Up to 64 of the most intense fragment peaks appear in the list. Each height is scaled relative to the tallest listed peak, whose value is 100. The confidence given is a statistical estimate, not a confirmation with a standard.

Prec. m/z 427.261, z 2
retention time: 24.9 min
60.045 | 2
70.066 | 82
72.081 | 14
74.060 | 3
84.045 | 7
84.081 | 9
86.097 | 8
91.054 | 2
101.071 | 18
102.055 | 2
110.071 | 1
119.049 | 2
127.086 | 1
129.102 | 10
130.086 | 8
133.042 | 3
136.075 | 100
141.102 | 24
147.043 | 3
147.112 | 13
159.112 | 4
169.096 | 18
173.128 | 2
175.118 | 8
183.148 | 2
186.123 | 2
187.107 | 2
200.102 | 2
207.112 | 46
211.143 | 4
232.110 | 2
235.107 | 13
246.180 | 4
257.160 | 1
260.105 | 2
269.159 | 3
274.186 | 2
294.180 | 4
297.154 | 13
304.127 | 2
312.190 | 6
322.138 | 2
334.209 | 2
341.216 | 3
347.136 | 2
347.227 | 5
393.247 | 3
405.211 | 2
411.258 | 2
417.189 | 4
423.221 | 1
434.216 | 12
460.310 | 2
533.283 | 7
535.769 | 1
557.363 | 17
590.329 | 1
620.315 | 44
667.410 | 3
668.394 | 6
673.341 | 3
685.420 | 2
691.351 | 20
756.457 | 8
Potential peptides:
  PAQPLTVK (confidence 90%)
Formula: C39H68N10O11
Calculated mass: 852.5069 Da
Explained intensity: 48%
Precursor neutral mass: 852.507 Da
Identified fragments: y1 at 147.112 | y2 at 246.180 | y3 at 347.227 | y4 at 460.310 | y5 at 557.363 | y6 at 685.420 | y7 at 756.457 | b2 at 169.096 | b3 at 297.154 | y1-H2O at 129.102 | y1-NH3 at 130.086 | y6-H2O at 667.410 | y6-NH3 at 668.394 | y6-H2O(2+) at 334.209 | b6-H2O at 590.329 | a2 at 141.102 | a3 at 269.159 | internal-PLT-H2O at 294.180 | internal-PLT at 312.190 | internal-PLTV at 411.258 | immonium P at 70.066 | immonium V at 72.081 | immonium T at 74.060 | immonium Q-NH3 at 84.045 | immonium K-NH3 at 84.081 | immonium L/I at 86.097 | immonium Q at 101.071
Likely interfering peptide: YASVC(cam)VR, 2+, precursor 427.71. Ions: y1 at 175.118 | b2 at 235.107 | y2 at 274.186 | b3 at 322.138 | y3 at 434.216 | y4 at 533.283 | y5 at 620.315 | y6 at 691.351

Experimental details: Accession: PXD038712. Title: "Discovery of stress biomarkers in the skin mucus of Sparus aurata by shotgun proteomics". Source organism: Sparus aurata. Sample details: material: skin mucus; treatment: hypoxia. The proteins underwent trypsin digestion. The spectra were recorded on Q Exactive.